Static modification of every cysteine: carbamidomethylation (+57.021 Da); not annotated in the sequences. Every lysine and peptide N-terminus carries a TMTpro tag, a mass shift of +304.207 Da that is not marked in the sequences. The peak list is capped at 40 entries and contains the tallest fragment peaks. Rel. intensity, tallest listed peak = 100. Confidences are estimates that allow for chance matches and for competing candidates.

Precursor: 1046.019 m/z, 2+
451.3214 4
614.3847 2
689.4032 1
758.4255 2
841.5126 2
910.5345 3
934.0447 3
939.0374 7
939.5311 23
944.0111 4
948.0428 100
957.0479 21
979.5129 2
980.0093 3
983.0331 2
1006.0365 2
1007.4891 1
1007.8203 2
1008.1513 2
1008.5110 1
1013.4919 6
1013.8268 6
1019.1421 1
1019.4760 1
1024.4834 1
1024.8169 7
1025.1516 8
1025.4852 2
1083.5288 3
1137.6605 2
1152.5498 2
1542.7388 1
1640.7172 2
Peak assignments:
451.32,y_1 +K
614.38,y_2 +Y
841.51,y_4 +NL
1008.51,y_5 +S[Phospho]
689.40,b_3 +NRN
1083.53,b_6 +S[Phospho]NI
1640.72,b_10
910.53,y_5-H3PO4
1137.66,y_7-H3PO4
758.43,b_4-H3PO4
1152.55,b_7-H3PO4
1542.74,b_10-H3PO4
Plausible peptides:
- NRNS[Phospho]NIS[Phospho]NLYK (90%)
Molecular formula: C71[13C]14H143N21[15N]4O31P2; Matched intensity: 11%; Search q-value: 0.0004; From protein: Protein CINCH (PF3D7_0407800, Q9U0K8); Protein positions: 682-692; Neutral mass: 2090.023 Da; Order taken from the database: N1-N3, S4-I6, N8-L9

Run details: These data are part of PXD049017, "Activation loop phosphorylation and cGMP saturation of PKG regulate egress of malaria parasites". The sample originates from Plasmodium falciparum 3D7. Experimental condition: strain: 3D7; material: schizonts; treatment: compound 2 for 2 h then washout for 15 min; extract: phosphopeptides (SMOAC TiO2 and Fe-NTA), high pH reversed-phase fraction; tmt mix: PKG-GFP control, pkg T695A and pkg T695E lines (rapamycin treated), 3 biological x 2 technical replicates; fraction: 4. Protein cleavage by trypsin. Instrument used: Orbitrap Eclipse. Fragmentation used: CID.